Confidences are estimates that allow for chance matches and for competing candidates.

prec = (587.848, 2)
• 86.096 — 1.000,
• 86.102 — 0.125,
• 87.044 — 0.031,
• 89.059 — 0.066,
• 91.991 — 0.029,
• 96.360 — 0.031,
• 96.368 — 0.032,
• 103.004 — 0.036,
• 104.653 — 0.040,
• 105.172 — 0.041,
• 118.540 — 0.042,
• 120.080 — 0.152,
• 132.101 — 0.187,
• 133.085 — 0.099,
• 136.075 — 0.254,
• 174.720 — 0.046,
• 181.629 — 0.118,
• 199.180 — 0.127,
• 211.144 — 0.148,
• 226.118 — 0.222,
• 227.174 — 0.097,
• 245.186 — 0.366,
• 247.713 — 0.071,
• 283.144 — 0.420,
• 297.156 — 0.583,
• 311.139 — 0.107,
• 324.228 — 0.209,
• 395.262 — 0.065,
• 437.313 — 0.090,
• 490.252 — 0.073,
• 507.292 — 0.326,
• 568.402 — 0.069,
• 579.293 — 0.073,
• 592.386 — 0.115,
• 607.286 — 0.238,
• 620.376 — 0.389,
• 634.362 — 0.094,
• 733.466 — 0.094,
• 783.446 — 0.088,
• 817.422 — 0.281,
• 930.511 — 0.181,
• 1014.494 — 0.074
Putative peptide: YFPQAPILLL (99%)
PTMs: none; Formula: C60H91N11O13; Calculated mass: 1173.6798 Da; Matched intensity: 79%; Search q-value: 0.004; Neutral mass: 1173.681 Da; Residues whose order the peaks leave open: Y1-F2, P3-A5, P6-I7
Ions assigned: 86.096 Imm-L/I, 297.156 int(PQA), 283.144 a2, 620.376 int(PQAPIL), 245.186 y2, 507.292 int(PQAPI), 817.422 b7, 136.075 Imm-Y, 607.286 b5, 226.118 int(PQ), 324.228 int(PIL), 132.101 y1, 930.511 b8, 120.080 Imm-F, 211.144 int(PI), 311.139 b2, 227.174 y2-H2O, 437.313 int(PILL), 579.293 a5, 568.402 y5, 395.262 int(APIL)

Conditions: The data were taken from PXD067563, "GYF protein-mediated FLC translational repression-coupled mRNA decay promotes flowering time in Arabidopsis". Organism(s): Arabidopsis thaliana. Sample details: material: seedlings; time: 1 week old; genotype: gyf-1 complemented with pGYF1-GYF1-GFP; treatment: GFP-Trap pull-down; extract: GFP-Trap immunoprecipitate, on-bead digest. Peptides were produced with trypsin as the protease. For these measurements the instrument was Orbitrap Eclipse and fragmentation was done by HCD.